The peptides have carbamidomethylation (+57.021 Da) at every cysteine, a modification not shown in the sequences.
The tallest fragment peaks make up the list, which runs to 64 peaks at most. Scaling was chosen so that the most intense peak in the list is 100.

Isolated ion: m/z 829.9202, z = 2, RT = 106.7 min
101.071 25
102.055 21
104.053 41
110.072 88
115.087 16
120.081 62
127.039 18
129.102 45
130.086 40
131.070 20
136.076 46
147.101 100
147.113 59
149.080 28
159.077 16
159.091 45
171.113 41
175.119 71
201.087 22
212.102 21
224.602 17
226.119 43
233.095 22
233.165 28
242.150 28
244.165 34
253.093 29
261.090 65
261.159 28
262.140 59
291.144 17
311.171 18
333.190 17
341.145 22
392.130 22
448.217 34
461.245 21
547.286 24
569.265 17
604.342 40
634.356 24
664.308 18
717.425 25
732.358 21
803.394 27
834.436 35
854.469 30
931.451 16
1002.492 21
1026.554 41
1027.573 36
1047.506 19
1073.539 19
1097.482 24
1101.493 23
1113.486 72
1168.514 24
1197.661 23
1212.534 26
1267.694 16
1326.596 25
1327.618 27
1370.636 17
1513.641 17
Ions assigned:
imm. E: 102.055
imm. M: 104.053
imm. H: 110.072
y1+: 175.119
a2+: 233.095
int. AGI: 242.150
b2+: 261.090
y3+: 333.190
b3+: 392.130
y6+: 604.342
y13++: 634.356
y7+: 717.425
y8+: 854.469
y10+: 1026.554
y13+: 1267.694
Putative peptide: MEMAGITAHIGTITGR
Est. probability: 99%
Also possible: none in contention
Elemental formula: C69H119N21O22S2 | Calculated mass: 1657.8280 Da | Precursor mass error: -1.3 ppm | Intensity explained: 27% | Bonds covered: 8 of 15 | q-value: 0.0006 | Residues whose order the peaks leave open: M1-E2, A4-I6, T7-A8, G11-I13, T14-G15

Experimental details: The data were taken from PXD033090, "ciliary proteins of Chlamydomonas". Sample from Chlamydomonas reinhardtii. The sample: strain: 21gr (CC-1690, mt+); genotype: wild type; material: cilia. Protease for the digest: trypsin. Mass spectrometer Q Exactive HF, fragmentation HCD.